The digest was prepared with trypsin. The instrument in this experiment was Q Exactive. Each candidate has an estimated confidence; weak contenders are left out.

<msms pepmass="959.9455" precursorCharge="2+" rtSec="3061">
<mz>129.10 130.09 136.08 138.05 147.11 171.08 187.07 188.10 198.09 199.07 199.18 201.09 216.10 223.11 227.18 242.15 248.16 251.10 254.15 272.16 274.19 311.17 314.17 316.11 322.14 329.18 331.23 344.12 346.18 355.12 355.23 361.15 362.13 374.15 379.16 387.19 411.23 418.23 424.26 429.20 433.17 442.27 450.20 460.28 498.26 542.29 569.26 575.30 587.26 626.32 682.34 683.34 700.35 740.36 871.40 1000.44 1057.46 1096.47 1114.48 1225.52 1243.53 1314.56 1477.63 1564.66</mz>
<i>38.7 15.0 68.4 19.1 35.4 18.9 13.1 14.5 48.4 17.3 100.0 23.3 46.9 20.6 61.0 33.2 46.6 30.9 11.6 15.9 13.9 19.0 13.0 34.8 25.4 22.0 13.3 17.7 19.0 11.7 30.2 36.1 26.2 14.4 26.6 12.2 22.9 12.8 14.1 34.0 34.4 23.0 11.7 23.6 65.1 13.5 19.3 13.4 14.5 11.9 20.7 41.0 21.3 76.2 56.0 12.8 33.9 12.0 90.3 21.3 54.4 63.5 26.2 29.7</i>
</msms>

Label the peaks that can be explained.
y1 (147.11) | y2 (248.16) | y3 (411.23) | y4 (498.26) | y5 (626.32) | y6 (683.34) | y7 (740.36) | y8 (871.40) | y9 (1000.44) | y10 (1057.46) | y11 (1114.48) | y12 (1243.53) | y13 (1314.56) | y14 (1477.63) | y15 (1564.66) | b2 (227.18) | b3 (355.23) | b4 (442.27) | y1-H2O (129.10) | y1-NH3 (130.09) | y11-H2O (1096.47) | y12-H2O (1225.52) | b4-H2O (424.26) | a2 (199.18) | int(EG) (187.07) | int(QS-CO) (188.10) | int(QS-H2O) (198.09) | int(AE) (201.09) | int(QS) (216.10) | int(SY-CO) (223.11) | int(LQ) (242.15) | int(SY) (251.10) | int(LQS-H2O) (311.17) | int(SYA) (322.14) | int(LQS) (329.18) | int(QSY-H2O) (361.15) | int(MGGQ) (374.15) | int(QSY) (379.16) | int(QSYA) (450.20) | immonium Y (136.08)

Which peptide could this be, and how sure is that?
LLQSYAEGGEMGGQSYTK
Certainty: almost certain

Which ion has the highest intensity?
That peak, m/z 199.18, is a2: the first 2 residues (LL), charge 1+, minus CO.

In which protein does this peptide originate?
Lipoprotein (TDE_2016, Q73L49), residues 108 to 125.

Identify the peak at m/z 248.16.
It is y2 at m/z 248.16: the last 2 residues (TK), charge 1+.

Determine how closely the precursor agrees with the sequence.
The theoretical m/z is 959.9462, which gives an error of -0.7 ppm.